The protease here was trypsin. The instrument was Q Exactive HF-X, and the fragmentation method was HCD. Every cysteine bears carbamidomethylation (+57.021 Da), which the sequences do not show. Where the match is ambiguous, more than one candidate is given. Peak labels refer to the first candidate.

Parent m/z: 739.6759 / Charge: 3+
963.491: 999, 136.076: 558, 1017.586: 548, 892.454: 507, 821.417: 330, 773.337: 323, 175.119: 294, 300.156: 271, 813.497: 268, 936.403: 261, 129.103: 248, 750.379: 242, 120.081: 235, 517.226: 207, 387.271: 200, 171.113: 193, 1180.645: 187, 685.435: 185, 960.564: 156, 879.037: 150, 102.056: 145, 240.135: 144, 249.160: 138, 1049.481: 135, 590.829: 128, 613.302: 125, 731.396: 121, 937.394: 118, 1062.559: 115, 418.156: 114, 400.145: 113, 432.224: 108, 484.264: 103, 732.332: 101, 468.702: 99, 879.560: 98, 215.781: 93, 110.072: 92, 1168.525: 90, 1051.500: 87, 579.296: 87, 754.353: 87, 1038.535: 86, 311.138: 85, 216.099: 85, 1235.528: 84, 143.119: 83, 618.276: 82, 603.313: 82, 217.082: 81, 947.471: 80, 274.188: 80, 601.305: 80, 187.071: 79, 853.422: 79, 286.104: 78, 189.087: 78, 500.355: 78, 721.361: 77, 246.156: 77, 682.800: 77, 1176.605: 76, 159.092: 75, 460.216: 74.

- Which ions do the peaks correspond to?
  175.119,y1
246.156,y2
484.264,y4
613.302,y5
773.337,y6
936.403,y7
468.702,y7^2
1049.481,y8
1235.528,y10
618.276,y10^2
682.800,y11^2
732.332,y12^2
240.135,b2
460.216,b4
754.353,b6
853.422,b7
1168.525,b10
432.224,a4
300.156,int(GEL)
102.056,immonium E
110.072,immonium H
120.081,immonium F
136.076,immonium Y

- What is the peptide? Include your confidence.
  [Gln->pyro-Glu]-QKGYFFVEGELYCETHAR - high
Probably co-isolated: DSTNVAAAFEEAVR/2 at m/z 740.36, with y2 274.188, b4 418.156, b5 517.226, y5 603.313, y6 750.379, y7 821.417, y8 892.454, y9 963.491, y10 1062.559, y11 1176.605